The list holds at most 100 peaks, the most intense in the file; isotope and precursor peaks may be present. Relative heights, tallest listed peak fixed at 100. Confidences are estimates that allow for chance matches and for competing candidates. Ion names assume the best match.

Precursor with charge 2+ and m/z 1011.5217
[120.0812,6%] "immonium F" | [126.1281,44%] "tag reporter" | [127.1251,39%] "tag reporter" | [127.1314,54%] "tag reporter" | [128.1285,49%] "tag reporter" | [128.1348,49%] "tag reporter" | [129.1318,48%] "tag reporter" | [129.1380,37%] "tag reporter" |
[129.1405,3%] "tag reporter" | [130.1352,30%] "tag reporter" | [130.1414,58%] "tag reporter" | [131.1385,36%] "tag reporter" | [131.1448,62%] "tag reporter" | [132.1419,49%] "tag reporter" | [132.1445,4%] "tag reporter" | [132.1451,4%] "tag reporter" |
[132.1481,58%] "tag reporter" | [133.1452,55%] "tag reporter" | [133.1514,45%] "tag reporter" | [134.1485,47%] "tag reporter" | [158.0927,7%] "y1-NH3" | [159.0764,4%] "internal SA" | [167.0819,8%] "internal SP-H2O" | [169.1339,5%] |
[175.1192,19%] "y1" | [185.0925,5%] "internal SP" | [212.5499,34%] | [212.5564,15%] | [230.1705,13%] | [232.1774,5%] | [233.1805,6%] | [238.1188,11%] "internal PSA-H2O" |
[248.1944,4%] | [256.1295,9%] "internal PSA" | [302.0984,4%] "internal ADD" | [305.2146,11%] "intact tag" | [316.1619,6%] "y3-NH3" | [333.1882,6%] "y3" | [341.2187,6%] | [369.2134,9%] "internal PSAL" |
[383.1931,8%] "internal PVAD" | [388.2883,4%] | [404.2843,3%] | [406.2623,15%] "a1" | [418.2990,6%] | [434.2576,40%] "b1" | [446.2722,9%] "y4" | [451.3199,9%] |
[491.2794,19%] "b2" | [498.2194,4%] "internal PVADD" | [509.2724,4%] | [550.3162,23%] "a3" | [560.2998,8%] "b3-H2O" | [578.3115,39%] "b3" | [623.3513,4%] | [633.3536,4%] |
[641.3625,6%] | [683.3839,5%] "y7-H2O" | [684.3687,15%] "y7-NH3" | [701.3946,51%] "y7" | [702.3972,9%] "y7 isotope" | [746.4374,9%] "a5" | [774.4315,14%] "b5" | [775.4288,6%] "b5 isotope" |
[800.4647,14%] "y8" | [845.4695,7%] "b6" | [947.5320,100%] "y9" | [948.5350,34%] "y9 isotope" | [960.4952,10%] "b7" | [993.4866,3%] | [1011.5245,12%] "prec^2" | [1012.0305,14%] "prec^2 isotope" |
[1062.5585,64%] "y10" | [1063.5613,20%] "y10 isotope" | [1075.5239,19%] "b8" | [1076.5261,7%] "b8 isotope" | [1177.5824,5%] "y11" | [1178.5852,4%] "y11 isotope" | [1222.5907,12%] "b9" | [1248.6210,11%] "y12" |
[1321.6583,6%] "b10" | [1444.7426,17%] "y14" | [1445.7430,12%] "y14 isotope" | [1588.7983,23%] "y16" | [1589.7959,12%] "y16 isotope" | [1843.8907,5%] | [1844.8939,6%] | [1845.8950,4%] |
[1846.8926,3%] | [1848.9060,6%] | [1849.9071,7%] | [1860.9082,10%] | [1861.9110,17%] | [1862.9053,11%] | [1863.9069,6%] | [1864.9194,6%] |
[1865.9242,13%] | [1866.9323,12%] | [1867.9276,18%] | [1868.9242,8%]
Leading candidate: [+304.2071]-EGSPVADDFVPSALGTR (90%)
PTMs: a TMTpro tag on the N-terminus
Molecular formula: C82[13C]7H141N21[15N]2O30
Order not fixed by the main ion series: P4-V5, P11-A13, G15-T16

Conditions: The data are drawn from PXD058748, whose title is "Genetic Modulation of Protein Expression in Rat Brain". The sample analysed here came from Rattus norvegicus. The sample: material: whole brain. Digestion: trypsin. Fragmentation: HCD; instrument: Orbitrap Fusion.